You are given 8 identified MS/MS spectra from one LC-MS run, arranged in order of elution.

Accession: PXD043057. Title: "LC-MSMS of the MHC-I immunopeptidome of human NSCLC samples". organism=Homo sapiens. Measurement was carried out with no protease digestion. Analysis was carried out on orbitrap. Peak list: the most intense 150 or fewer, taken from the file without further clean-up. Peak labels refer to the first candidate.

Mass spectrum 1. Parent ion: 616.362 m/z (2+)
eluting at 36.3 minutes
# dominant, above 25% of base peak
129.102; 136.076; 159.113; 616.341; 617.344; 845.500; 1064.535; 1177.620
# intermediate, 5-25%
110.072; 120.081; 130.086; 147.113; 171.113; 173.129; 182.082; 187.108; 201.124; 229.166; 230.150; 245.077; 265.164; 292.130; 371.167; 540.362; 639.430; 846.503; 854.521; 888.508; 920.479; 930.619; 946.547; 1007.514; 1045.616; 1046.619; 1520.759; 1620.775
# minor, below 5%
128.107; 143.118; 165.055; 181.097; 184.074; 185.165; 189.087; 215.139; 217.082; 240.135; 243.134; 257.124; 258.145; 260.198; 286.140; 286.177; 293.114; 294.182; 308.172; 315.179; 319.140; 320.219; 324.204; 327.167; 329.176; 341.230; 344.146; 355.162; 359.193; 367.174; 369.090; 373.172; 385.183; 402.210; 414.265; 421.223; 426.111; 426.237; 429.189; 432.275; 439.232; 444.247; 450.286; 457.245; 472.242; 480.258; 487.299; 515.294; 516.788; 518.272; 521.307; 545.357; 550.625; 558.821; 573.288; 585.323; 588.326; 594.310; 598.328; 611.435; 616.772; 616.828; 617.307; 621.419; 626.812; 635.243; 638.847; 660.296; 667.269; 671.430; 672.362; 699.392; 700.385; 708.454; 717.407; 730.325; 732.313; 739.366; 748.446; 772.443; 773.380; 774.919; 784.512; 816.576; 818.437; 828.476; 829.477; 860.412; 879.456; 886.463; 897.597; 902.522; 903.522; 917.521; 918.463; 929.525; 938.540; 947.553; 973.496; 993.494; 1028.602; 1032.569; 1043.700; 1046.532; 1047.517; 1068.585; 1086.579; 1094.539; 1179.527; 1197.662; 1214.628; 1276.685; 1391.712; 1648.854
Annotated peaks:
147.113: y1
294.182: y2
521.307: y4
748.446: y6
845.500: y7
946.547: y8
1045.616: y9
187.108: b2
286.177: b3
938.540: b9
129.102: y1-H2O
130.086: y1-NH3
828.476: y7-NH3
929.525: y8-NH3
1068.585: b10-NH3
159.113: a2
699.392: int PARVQF
120.081: imm. F
829.477: y7-NH3 isotope
846.503: y7 isotope
947.553: y8 isotope
1046.619: y9 isotope
Top candidate: SVVTPARVQFK, 0.99
Formula: C56H94N16O15
Theoretical neutral mass: 1230.7085 Da

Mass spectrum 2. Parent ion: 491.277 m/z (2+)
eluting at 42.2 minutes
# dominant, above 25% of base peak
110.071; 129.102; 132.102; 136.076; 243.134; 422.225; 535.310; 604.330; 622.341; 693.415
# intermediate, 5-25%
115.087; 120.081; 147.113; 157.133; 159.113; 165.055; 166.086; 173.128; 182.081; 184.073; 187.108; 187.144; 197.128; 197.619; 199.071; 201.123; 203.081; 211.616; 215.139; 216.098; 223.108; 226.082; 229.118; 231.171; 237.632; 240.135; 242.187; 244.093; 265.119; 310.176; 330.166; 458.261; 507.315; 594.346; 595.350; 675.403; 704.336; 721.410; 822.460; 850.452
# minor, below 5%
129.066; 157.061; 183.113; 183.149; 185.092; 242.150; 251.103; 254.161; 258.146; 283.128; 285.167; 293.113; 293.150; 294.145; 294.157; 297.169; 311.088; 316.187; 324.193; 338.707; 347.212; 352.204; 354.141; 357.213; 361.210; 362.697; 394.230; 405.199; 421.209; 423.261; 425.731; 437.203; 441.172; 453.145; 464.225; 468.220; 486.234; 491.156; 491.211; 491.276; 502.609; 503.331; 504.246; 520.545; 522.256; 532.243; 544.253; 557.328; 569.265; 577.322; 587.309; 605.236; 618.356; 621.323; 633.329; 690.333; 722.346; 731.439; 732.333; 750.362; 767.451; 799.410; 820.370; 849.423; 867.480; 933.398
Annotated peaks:
132.102: y1
285.167: b2
422.225: b3
535.310: b4
622.341: b5
721.410: b6
361.210: b6++
850.452: b7
425.731: b7++
243.134: y2-H2O
405.199: b3-NH3
604.330: b5-H2O
352.204: b6-H2O++
394.230: a3
507.315: a4
594.346: a5
693.415: a6
822.460: a7
491.276: p++
110.071: imm. H
Top candidate: RQHLSVEL, 0.99
Formula: C42H72N14O13
Theoretical neutral mass: 980.5403 Da

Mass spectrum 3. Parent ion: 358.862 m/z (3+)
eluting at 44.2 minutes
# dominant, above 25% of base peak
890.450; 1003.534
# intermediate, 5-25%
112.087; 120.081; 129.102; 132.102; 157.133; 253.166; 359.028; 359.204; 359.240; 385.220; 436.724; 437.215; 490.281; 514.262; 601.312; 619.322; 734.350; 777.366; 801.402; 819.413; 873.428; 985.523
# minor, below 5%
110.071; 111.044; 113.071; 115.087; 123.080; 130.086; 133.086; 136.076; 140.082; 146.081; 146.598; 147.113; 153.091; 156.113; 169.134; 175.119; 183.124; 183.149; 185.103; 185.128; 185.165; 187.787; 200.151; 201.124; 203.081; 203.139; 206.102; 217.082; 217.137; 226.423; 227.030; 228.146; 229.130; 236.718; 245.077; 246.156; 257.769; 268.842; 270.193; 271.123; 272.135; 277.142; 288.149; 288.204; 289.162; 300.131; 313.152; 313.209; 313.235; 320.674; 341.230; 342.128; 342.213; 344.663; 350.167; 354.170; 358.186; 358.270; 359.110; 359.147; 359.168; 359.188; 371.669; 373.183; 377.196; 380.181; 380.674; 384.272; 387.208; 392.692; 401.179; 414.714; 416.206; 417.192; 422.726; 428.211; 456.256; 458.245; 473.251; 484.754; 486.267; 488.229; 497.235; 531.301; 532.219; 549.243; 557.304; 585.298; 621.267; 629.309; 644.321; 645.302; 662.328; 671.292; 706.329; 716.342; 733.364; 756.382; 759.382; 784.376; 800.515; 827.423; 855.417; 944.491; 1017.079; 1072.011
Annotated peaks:
132.102: y1
203.139: y2
490.281: y4
619.322: y5
734.350: y6
890.450: y7
1003.534: y8
185.128: b2
341.230: b3
456.256: b4
585.298: b5
716.342: b6
436.724: b7++
342.213: y3-NH3
473.251: y4-NH3
601.312: y5-H2O
873.428: y7-NH3
437.215: y7-NH3++
985.523: y8-H2O
855.417: b7-NH3
428.211: b7-NH3++
157.133: a2
313.235: a3
557.304: a5
200.151: int RA-CO
217.082: int DE-CO
228.146: int RA
245.077: int DE
270.193: int LR
272.135: int RD
288.149: int MR
359.188: int MRA
385.220: int LRD
401.179: int RDE
417.192: int EMR
488.229: int EMRA
514.262: int LRDE
532.219: int RDEM
112.087: imm. R-NH3
Top candidate: ALRDEMRAL, 0.99
Formula: C44H79N15O14S
Theoretical neutral mass: 1073.5652 Da

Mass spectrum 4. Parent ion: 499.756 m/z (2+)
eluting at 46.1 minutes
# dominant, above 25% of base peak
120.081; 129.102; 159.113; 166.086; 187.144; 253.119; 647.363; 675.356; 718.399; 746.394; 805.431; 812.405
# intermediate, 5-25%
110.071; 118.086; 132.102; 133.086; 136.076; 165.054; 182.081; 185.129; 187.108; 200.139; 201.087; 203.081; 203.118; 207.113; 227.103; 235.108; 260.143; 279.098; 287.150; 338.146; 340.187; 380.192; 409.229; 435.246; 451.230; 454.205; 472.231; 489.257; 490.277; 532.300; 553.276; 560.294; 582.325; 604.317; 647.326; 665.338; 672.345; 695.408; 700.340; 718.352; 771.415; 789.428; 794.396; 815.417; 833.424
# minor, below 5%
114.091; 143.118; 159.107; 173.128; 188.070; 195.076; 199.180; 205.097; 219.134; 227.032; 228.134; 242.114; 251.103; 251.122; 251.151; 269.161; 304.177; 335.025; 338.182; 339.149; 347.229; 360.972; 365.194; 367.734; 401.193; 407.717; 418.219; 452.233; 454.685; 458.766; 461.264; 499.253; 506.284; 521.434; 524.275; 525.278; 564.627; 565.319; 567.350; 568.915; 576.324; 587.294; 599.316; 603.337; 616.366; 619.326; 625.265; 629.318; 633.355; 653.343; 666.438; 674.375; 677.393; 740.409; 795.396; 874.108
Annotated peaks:
166.086: y1
253.119: y2
665.338: y6
812.405: y7
187.108: b2
490.277: b4
604.317: b5
675.356: b6
338.182: b6++
746.394: b7
833.424: b8
235.108: y2-H2O
647.326: y6-H2O
794.396: y7-H2O
587.294: b5-NH3
815.417: b8-H2O
159.113: a2
576.324: a5
647.363: a6
718.399: a7
805.431: a8
304.177: int FR
418.219: int FRN
489.257: int FRNA
120.081: imm. F
795.396: y7-H2O isotope
Top candidate: SVFRNAASF, 0.99
Formula: C45H67N13O13
Theoretical neutral mass: 997.4981 Da

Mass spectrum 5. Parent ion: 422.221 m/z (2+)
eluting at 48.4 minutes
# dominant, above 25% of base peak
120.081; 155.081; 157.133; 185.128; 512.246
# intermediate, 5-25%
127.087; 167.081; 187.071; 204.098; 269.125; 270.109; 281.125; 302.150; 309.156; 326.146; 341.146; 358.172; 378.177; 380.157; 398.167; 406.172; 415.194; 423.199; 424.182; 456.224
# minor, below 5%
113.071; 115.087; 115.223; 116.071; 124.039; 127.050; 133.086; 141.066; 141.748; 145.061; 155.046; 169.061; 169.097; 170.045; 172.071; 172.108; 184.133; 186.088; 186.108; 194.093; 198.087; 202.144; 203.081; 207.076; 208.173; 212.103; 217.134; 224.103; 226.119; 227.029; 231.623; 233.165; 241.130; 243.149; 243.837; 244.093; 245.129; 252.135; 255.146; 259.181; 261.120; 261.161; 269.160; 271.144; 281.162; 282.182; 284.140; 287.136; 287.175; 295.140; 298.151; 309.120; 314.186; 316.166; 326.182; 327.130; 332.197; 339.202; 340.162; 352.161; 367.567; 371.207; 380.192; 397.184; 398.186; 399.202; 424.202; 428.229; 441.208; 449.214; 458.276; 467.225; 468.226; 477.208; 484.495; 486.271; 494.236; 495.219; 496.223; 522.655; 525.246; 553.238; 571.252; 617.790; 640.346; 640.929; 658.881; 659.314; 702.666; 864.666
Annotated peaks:
204.098: y2
261.120: y3
358.172: y4
415.194: y5
512.246: y6
659.314: y7
185.128: b2
332.197: b3
486.271: b5
640.346: b7
186.088: y2-H2O
187.071: y2-NH3
244.093: y3-NH3
340.162: y4-H2O
341.146: y4-NH3
398.167: y5-NH3
495.219: y6-NH3
314.186: b3-H2O
157.133: a2
458.276: a5
127.087: int PG-CO
155.081: int PG
172.071: int GN
212.103: int GPG
217.134: int FP-CO
233.165: int LF-CO
245.129: int FP
252.135: int PGP
261.161: int LF
269.125: int PGN
302.150: int FPG
309.156: int PGPG
326.146: int GPGN
399.202: int FPGP
423.199: int PGPGN
120.081: imm. F
424.202: int PGPGN isotope
496.223: y6-NH3 isotope
Top candidate: ALFPGPGNA, 0.99
Formula: C39H58N10O11
Theoretical neutral mass: 842.4287 Da

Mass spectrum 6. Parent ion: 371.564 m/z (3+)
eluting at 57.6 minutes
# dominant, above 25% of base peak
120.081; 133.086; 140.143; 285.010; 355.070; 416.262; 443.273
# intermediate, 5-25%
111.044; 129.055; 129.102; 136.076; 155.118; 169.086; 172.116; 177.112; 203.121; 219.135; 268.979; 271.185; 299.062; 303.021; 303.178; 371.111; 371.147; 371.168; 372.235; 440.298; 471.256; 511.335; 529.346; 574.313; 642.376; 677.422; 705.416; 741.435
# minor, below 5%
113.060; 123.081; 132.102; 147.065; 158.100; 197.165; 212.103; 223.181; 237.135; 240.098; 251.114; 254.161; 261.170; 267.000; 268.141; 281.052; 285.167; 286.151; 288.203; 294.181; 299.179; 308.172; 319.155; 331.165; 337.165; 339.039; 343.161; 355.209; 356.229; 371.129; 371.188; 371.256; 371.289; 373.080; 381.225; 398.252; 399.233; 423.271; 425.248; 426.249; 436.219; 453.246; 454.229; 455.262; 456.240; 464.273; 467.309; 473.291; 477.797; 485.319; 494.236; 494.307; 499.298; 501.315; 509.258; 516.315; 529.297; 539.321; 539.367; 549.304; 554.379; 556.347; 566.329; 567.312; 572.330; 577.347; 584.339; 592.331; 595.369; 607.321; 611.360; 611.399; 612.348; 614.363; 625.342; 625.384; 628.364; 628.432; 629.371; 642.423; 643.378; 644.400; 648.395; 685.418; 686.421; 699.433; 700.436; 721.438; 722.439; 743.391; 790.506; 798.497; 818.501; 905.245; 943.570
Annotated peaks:
132.102: y1
288.203: y2
416.262: y3
529.346: y4
356.229: b3
471.256: b4
584.339: b5
398.252: y3-H2O
399.233: y3-NH3
511.335: y4-H2O
453.246: b4-H2O
454.229: b4-NH3
566.329: b5-H2O
567.312: b5-NH3
556.347: a5
Top candidate: KLNDLIQRL, 0.90
Formula: C49H89N15O14
Theoretical neutral mass: 1111.6713 Da

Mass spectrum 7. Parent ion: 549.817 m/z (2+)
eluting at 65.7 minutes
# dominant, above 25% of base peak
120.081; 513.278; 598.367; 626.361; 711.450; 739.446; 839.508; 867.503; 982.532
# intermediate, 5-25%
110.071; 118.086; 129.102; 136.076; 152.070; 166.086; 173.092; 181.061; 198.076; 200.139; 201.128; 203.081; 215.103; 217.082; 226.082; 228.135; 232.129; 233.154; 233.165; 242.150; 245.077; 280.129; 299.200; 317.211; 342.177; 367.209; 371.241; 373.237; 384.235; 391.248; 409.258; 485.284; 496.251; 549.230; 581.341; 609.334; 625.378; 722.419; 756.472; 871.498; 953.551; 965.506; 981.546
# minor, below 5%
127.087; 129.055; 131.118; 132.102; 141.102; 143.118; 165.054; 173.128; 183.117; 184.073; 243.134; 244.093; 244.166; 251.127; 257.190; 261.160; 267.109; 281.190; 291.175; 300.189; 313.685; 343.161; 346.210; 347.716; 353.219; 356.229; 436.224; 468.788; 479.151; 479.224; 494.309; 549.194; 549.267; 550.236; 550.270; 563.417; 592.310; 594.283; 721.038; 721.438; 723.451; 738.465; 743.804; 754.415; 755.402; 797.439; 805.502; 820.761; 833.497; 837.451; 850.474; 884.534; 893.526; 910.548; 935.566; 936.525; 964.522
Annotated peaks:
118.086: y1
232.129: y2
871.498: y7
228.135: b2
384.235: b3
513.278: b4
626.361: b5
313.685: b5++
739.446: b6
867.503: b7
981.546: b8
215.103: y2-NH3
342.177: y3-H2O
343.161: y3-NH3
367.209: b3-NH3
496.251: b4-NH3
609.334: b5-NH3
721.438: b6-H2O
722.419: b6-NH3
850.474: b7-NH3
964.522: b8-NH3
200.139: a2
485.284: a4
598.367: a5
711.450: a6
839.508: a7
953.551: a8
Top candidate: NLREILQNV, 0.99
Formula: C47H83N15O15
Theoretical neutral mass: 1097.6193 Da

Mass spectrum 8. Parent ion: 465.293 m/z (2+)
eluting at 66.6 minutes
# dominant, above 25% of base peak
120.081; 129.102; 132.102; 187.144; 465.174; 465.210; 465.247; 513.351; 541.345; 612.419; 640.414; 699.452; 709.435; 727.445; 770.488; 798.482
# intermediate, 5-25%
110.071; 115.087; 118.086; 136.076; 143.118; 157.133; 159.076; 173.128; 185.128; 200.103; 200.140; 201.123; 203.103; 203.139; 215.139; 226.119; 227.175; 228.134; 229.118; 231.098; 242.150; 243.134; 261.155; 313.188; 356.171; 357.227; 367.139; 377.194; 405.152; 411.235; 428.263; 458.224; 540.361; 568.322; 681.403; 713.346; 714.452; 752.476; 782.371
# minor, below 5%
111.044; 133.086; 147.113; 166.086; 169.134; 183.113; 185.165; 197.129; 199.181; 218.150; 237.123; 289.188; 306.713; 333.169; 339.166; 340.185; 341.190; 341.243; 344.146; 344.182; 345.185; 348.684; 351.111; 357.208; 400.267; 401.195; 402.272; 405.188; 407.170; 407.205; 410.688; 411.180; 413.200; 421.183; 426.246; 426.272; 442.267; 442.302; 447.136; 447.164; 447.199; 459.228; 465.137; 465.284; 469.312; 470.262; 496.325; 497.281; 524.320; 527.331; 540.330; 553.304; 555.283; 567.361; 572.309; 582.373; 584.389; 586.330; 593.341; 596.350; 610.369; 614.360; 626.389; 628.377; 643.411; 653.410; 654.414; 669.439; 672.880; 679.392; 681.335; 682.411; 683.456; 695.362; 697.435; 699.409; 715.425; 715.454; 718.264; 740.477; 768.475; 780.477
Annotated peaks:
132.102: y1
203.139: y2
201.123: b2
357.227: b3
428.263: b4
541.345: b5
640.414: b6
727.445: b7
798.482: b8
185.128: y2-H2O
183.113: b2-H2O
411.235: b4-NH3
524.320: b5-NH3
709.435: b7-H2O
780.477: b8-H2O
173.128: a2
400.267: a4
513.351: a5
612.419: a6
699.452: a7
770.488: a8
Top candidate: SLRAIVSAL, 0.99
Formula: C41H76N12O12
Theoretical neutral mass: 928.5706 Da